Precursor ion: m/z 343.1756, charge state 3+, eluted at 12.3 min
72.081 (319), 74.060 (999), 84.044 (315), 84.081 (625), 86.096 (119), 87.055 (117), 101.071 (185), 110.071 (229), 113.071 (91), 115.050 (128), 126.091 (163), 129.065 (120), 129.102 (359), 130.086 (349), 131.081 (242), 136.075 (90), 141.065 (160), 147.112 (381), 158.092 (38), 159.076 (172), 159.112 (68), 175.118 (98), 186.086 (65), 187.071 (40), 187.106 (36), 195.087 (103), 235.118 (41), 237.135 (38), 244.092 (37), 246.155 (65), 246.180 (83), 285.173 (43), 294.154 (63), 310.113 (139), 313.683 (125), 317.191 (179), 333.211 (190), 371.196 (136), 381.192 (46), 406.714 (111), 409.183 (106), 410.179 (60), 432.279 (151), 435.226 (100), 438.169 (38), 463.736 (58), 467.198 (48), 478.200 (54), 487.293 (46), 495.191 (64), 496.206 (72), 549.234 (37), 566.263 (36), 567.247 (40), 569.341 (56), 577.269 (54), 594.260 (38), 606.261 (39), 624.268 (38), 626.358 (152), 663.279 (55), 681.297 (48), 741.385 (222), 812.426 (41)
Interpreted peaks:
y1: 147.112
y1(2+): 74.060
y2: 246.180
y3: 333.211
y4: 432.279
y5: 569.341
y5(2+): 285.173
y6: 626.358
y6(2+): 313.683
y7: 741.385
y7(2+): 371.196
y8: 812.426
y8(2+): 406.714
y9(2+): 435.226
y10(2+): 463.736
b2: 159.076
y1-H2O: 129.102
y1-NH3: 130.086
b2-H2O: 141.065
a2: 131.081
internal GG-CO: 87.055
internal GA-CO: 101.071
internal GG: 115.050
internal GA: 129.065
internal VS-CO: 159.112
internal GGA: 186.086
internal AD: 187.071
internal VS: 187.106
internal GH: 195.087
internal HV: 237.135
internal GAD: 244.092
internal GHV: 294.154
internal DGH: 310.113
internal DGHV: 409.183
Imm-V: 72.081
Imm-K-NH3: 84.081
Imm-H: 110.071
Best match: TGGADGHVSVK, 99%
PTMs: none
Matched intensity: 76%
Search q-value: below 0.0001
Source protein: SLC8A (MEDL_51639, A0A8S3U1S0)
Observed mass: 1026.505 Da

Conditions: Material from Mytilus edulis was analysed. Experimental condition: material: digestive gland mitochondria; extract: phosphoprotein enrichment; treatment: normoxic control. The protease here was trypsin. Acquired on Q Exactive.